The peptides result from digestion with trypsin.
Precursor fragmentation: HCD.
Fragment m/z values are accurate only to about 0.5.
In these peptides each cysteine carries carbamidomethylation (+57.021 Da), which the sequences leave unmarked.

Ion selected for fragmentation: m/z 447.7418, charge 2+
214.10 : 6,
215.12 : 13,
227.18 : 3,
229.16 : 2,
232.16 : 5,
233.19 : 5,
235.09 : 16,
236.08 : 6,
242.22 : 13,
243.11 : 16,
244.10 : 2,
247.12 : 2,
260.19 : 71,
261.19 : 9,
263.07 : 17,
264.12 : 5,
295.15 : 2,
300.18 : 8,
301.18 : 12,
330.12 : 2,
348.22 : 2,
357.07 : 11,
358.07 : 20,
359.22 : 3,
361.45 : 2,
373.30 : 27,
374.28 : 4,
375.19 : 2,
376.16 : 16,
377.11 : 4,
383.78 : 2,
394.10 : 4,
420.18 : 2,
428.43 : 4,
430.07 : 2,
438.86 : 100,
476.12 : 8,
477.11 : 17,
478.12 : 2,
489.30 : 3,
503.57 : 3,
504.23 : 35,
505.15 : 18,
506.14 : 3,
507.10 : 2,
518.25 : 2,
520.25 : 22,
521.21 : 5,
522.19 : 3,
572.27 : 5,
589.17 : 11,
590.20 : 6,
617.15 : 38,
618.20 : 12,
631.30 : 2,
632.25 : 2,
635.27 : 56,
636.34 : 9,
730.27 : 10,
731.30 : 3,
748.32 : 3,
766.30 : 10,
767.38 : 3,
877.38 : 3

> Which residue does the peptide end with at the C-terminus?
K = lysine.

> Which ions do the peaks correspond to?
| m/z | ion |
|---|---|
| 373.30 | y3 |
| 520.25 | y4 |
| 766.30 | y6 |
| 357.07 | b3-H2O |
| 358.07 | b3-NH3 |
| 504.23 | b4-H2O |
| 617.15 | b5-H2O |
| 730.27 | b6-H2O |
| 232.16 | a2 |
| 242.22 | y2-H2O or b2-H2O |
| 243.11 | b2-NH3 or y2-NH3 |
| 260.19 | y2 or b2 |
| 635.27 | y5 or b5 |
| 438.86 | prec-H2O 2+ |
| 359.22 | b3-NH3 iso1 |
| 374.28 | y3 iso1 |
| 521.21 | y4 iso1 |
| 767.38 | y6 iso1 |

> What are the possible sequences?
QMDFILK [probable, 85%] or NEMFILK [outside chance, 15%]

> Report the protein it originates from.
Exodeoxyribonuclease 7 small subunit (xseB, P54522), residues 60 to 66.

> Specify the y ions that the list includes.
y3, y4 and y6.

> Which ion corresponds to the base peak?
That's prec-H2O 2+ at m/z 438.86, in other words the whole peptide after loss of water.

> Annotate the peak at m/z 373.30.
m/z 373.30 = y3; the last 3 residues (ILK), charge 1+.